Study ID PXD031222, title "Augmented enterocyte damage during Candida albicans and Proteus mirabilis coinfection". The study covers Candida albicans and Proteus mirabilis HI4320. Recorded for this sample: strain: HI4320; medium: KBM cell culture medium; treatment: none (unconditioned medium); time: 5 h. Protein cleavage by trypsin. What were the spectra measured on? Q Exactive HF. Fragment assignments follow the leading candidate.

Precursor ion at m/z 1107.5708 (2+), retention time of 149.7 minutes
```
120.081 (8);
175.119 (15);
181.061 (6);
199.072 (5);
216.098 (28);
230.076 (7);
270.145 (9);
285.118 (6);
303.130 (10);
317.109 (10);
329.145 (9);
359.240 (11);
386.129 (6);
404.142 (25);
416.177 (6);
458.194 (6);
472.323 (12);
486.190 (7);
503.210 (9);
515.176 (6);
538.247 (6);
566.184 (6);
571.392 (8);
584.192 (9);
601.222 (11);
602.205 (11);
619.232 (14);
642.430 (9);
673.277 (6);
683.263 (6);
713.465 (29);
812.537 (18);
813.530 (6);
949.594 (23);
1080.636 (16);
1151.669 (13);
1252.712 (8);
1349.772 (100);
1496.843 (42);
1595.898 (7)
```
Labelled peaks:
y1 175.12
y3 359.24
y4 472.32
y5 571.39
y6 642.43
y7 713.47
y8 812.54
y9 949.59
y10 1080.64
y11 1151.67
y12 1252.71
y13 1349.77
y14 1496.84
y15 1595.90
b2 216.10
b3 303.13
b6 619.23
b2-17 199.07
b3-18 285.12
b5-18 486.19
b6-18 601.22
b6-17 602.21
int ND 230.08
int PTA 270.15
int SND 317.11
int NDV 329.15
int SSND 404.14
int SNDV 416.18
int PTAMH 538.25
immonium F 120.08
Suggested sequence: SQSSNDVFPTAMHVAAVIALR, firm
Monoisotopic mass: 2213.1263 Da; Precursor mass error: +0.3 ppm; Bond coverage: 16 of 20; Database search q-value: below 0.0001; Precursor neutral mass: 2213.127 Da; Order not shown by the fragments: S1-Q2, S4-D6, A19-L20